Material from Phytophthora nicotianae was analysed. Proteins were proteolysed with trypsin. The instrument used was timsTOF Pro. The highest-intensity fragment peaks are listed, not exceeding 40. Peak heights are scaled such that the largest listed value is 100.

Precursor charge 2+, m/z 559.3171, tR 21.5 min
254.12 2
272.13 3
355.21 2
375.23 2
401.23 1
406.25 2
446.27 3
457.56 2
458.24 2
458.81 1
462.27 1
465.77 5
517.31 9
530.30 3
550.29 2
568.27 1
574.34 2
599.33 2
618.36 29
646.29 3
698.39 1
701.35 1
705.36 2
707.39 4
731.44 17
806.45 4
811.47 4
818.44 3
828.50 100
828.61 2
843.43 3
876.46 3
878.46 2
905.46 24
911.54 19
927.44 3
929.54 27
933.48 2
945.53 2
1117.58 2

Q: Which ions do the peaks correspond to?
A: {"y3+": 375.23, "y4+": 446.27, "y5+": 517.31, "y6+": 618.36, "y7+": 731.44, "y8+": 828.50, "y9+": 929.54, "y8-NH3+": 811.47, "y9-H2O+": 911.54, "b3-H2O+": 272.13}

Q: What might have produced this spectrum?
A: STTPITAALSR
Confidence: 99%
Not ruled out: nothing close

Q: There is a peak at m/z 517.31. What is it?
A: The identity of the m/z 517.31 peak is y5+: the last 5 residues (AALSR), charge 1+.

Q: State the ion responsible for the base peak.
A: What appears at m/z 828.50 is y8+, namely the last 8 residues (PITAALSR), charge 1+.

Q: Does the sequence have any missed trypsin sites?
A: There are none.

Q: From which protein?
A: Phorbol-ester/DAG-type domain-containing protein (L915_09459, W2J0W5), residues 114 to 124; the same sequence is also encoded elsewhere (other genes: 1).